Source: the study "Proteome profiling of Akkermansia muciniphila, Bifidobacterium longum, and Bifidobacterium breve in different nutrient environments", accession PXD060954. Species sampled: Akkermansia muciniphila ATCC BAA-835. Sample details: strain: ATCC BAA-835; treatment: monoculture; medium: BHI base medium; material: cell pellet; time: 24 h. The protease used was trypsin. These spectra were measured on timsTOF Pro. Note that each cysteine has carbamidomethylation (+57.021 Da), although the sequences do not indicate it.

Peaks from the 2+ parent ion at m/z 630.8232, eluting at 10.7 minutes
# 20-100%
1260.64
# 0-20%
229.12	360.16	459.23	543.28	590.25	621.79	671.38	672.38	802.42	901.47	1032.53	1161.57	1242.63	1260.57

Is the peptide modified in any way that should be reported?
No, there is none to report.

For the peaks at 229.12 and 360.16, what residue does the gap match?
Spacing 131.04 -> methionine (M), residue mass 131.04.

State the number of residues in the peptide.
It has 11 residues.

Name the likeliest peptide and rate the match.
VEMVMKPSPSR
ID confidence: 99%

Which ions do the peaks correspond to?
1260.64 -> precursor, 543.28 -> y_5, 1032.53 -> y_9, 802.42 -> y_7, 360.16 -> b_3, 459.23 -> b_4, 1161.57 -> y_10, 671.38 -> y_6, 229.12 -> b_2

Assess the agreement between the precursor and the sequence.
The computed m/z is 630.8256; the error is therefore -3.8 ppm.